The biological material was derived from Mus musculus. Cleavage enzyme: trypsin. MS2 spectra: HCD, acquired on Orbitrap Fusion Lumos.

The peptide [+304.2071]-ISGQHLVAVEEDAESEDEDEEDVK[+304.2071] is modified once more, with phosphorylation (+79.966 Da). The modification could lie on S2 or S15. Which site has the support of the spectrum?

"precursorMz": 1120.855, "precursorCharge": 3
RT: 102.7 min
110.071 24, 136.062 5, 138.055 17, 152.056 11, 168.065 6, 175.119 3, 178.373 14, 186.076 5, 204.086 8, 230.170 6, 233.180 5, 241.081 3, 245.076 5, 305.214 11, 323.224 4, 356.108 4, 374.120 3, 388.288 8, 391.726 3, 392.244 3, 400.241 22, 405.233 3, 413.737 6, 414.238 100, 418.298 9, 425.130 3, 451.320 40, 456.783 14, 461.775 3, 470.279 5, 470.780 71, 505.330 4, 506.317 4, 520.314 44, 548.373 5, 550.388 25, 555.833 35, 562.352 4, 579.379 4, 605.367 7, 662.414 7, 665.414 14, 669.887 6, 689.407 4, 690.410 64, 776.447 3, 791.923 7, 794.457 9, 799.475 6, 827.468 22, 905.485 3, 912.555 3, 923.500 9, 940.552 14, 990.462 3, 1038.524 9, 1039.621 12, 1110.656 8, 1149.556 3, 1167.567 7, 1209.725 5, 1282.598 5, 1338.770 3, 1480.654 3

The peptide is [+304.2071]-ISGQHLVAVEEDAES[+79.9663]EDEDEEDVK[+304.2071]; the site is S15. Putting the modification on S15 matches b5²⁺ at 414.238, b6²⁺ at 470.780 and b4 at 690.410; putting it on S2 does not.

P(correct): 0.99
Ions assigned: 110.071 = immonium H | 245.076 = int ED | 305.214 = cleaved tag | 356.108 = int EED-H2O | 374.120 = int EED | 405.233 = b5-H2O²⁺ | 414.238 = b5²⁺ | 418.298 = b1 | 451.320 = y1 | 461.775 = b6-H2O²⁺ | 470.780 = b6²⁺ | 505.330 = b2 | 520.314 = b7²⁺ | 550.388 = y2 | 555.833 = b8²⁺ | 562.352 = b3 | 605.367 = b9²⁺ | 662.414 = a4 | 665.414 = y3 | 669.887 = b10²⁺ | 690.410 = b4 | 776.447 = y4-H2O | 791.923 = b12²⁺ | 794.457 = y4 | 799.475 = a5 | 827.468 = b5 | 905.485 = y5-H2O | 912.555 = a6 | 923.500 = y5 | 940.552 = b6 | 1038.524 = y6 | 1039.621 = b7 | 1110.656 = b8 | 1149.556 = y7-H2O | 1167.567 = y7 | 1209.725 = b9 | 1282.598 = y8 | 1338.770 = b10 | 1480.654 = y10-H3PO4